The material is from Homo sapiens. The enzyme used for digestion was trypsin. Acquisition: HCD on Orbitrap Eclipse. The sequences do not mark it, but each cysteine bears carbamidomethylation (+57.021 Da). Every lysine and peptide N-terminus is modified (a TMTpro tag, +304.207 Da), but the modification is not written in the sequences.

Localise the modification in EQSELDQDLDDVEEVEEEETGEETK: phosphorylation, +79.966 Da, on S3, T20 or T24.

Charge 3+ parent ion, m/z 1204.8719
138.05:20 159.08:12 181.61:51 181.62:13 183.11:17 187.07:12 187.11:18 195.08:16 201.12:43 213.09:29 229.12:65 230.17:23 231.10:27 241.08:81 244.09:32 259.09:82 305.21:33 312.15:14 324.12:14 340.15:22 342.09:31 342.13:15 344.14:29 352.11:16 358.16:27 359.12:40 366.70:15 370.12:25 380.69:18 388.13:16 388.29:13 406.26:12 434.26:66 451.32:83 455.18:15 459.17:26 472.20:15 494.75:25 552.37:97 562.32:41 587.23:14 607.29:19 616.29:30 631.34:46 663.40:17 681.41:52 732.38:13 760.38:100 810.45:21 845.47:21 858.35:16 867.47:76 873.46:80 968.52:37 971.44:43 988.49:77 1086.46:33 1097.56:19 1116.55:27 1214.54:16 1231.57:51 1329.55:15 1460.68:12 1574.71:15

It sits on S3: EQS(ph)ELDQDLDDVEEVEEEETGEETK. On the basis of y6 at 968.52, b5 at 971.44 and b6 at 1086.46, the site that fits is S3, not T20. Localization to S3 is in line with y2 at 552.37, y3 at 681.41 and y5 at 867.47; localization to T24 is not.

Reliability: 0.99
Fragment annotation:
451.32: y1
552.37: y2
681.41: y3
810.45: y4
867.47: y5
968.52: y6
1097.56: y7
434.26: b1
562.32: b2
858.35: b4
971.44: b5
1086.46: b6
1329.55: b8
663.40: y3-H2O
631.34: b3-H3PO4
760.38: b4-H3PO4
873.46: b5-H3PO4
988.49: b6-H3PO4
1116.55: b7-H3PO4
1231.57: b8-H3PO4
1574.71: b11-H3PO4
406.26: a1
159.08: TG internal
187.07: GE internal
201.12: LD-CO internal
213.09: ET-H2O internal
229.12: LD internal
231.10: ET internal
241.08: EE-H2O internal
244.09: DQ internal
259.09: EE internal
340.15: ELD-H2O internal
344.14: DLD internal
358.16: ELD internal
359.12: DQD internal
370.12: EEE-H2O internal
388.13: EEE internal
459.17: DLDD internal
472.20: LDQD internal
305.21: intact tag